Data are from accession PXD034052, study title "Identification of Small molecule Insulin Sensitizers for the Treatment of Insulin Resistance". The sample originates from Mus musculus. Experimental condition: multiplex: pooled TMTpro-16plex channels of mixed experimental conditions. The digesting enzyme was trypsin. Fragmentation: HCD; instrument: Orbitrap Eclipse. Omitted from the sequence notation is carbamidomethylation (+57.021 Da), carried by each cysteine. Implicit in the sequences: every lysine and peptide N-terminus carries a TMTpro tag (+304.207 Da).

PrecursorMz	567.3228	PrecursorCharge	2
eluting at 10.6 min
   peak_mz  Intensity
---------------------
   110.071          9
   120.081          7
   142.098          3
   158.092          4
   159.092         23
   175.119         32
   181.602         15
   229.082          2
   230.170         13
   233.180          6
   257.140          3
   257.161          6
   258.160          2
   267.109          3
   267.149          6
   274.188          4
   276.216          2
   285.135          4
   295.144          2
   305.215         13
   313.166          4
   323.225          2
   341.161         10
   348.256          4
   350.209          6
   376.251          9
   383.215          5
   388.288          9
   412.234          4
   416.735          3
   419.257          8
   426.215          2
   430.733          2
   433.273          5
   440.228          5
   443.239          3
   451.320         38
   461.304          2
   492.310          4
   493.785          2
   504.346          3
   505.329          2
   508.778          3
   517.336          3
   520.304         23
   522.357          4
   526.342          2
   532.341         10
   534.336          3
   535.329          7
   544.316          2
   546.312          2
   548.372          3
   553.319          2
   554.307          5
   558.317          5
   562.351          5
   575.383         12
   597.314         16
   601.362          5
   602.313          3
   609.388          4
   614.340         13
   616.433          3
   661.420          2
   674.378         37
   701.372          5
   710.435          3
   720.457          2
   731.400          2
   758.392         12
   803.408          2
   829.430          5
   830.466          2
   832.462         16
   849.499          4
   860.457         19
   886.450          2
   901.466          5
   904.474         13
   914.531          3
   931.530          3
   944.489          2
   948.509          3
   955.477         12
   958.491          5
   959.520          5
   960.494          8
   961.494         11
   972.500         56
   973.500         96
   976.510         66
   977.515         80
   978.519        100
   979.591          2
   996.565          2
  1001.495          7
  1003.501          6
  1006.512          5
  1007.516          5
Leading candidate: AGSPGWVR (0.99)
Modifications: only the fixed ones
Molecular formula: C45[13C]7H81N13[15N]2O13
Monoisotopic mass: 1132.6314 Da
Error: -0.3 ppm
Explained intensity: 27%
Backbone bonds with an ion: 6 of 7
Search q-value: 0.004
Protein's organism: Mus musculus
Neutral mass: 1132.631 Da
Stretches of unproven order: P4-G5
Ion assignments:
674.378 b5
175.119 y1
159.092 immonium W
520.304 b3
860.457 b6
832.462 a6
597.314 y5-NH3
614.340 y5
305.215 whole tag
758.392 y7
341.161 int. PGW
376.251 b1
257.161 y2-NH3
558.317 precursor-H2O^2
959.520 b7
433.273 b2
440.228 int. PGWV
701.372 y6
158.092 y1-NH3
492.310 a3
274.188 y2
348.256 a1
443.239 y3-NH3
931.530 a7